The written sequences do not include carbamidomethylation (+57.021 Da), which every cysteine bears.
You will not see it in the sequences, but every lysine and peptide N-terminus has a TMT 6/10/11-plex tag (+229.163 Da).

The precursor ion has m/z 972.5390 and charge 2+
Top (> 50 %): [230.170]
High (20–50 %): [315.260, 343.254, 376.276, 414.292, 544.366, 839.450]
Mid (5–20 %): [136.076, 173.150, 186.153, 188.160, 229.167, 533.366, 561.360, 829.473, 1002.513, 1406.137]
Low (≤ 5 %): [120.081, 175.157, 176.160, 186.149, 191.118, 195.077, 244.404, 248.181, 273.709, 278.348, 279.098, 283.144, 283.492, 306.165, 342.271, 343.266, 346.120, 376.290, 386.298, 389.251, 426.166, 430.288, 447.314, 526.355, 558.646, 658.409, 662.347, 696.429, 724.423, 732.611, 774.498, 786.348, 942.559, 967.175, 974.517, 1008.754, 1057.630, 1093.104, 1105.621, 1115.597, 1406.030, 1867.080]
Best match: LAFYDYIGNNPAK
Estimated confidence: 0.99
Mods: only the fixed ones | Chemical formula: C86[13C]8H140N18[15N]2O24 | Calculated mass: 1943.0558 Da | Precursor mass error: +3.9 ppm | Backbone bonds with an ion: 11 of 12 | Taxon: Emiliania huxleyi | Precursor neutral mass: 1943.063 Da
Peak labels: 230.170 -> whole tag | 343.254 -> b1 | 414.292 -> b2 | 376.276 -> y1 | 839.450 -> b5 | 544.366 -> y3 | 315.260 -> a1 | 561.360 -> b3 | 1002.513 -> b6 | 829.473 -> y6 | 533.366 -> a3 | 136.076 -> imm(Y) | 120.081 -> imm(F) | 447.314 -> y2 | 386.298 -> a2 | 942.559 -> y7 | 658.409 -> y4 | 724.423 -> b4 | 526.355 -> y3-H2O | 974.517 -> a6 | 696.429 -> a4 | 279.098 -> internal YD | 1105.621 -> y8 | 426.166 -> internal FYD | 1115.597 -> b7 | 430.288 -> y2-NH3

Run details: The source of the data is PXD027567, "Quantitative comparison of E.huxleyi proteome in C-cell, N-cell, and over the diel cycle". The specimen is from Emiliania huxleyi. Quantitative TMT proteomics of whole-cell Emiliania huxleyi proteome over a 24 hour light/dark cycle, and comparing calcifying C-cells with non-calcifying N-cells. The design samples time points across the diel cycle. Peptides were generated by digestion with trypsin. Data were collected with HCD fragmentation on Q Exactive HF.